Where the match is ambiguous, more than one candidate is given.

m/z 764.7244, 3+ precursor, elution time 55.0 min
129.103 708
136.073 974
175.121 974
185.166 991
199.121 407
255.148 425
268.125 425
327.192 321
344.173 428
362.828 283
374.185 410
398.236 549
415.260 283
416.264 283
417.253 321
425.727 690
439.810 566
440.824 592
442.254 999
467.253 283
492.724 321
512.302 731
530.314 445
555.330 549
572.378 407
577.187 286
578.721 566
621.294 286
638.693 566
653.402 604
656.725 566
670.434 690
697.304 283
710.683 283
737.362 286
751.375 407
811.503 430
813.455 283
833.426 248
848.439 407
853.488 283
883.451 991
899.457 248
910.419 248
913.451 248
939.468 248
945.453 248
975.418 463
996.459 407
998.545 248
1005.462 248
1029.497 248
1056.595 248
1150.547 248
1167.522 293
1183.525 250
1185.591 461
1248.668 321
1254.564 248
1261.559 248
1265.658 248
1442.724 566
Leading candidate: VLNAVRDDIETTDYDLGARR, fairly high, 90%
Mods: none | Molecular formula: C96H158N30O35 | Error: +0.3 ppm | Explained intensity: 32% | Backbone bonds with an ion: 5 of 19 | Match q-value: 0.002 | Measured neutral mass: 2291.151 Da | Order not fixed by the main ion series: V1-A4, V5-R6, I9-D13, Y14-R19
Assignments: 175.121: y1+ +R; 425.727: y7++; 398.236: b4+; 653.402: b6+ +VR; 883.451: b8+ +DD; 1442.724: b13+; 442.254: y4-NH3+; 555.330: y5-NH3+; 833.426: y7-NH3+; 1150.547: y10-NH3+; 939.468: y16-NH3++; 185.166: a2+; 136.073: imm Y

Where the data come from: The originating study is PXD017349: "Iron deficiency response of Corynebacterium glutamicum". Sample species: Corynebacterium glutamicum ATCC 13032. Experimental condition: strain: ATCC 13032; genotype: wild type; material: cells; medium: glucose minimal medium; time: late exponential phase; treatment: regular iron; dose: 36 µM iron. Peptides were produced with trypsin as the protease. What were the spectra measured on? TripleTOF 6600.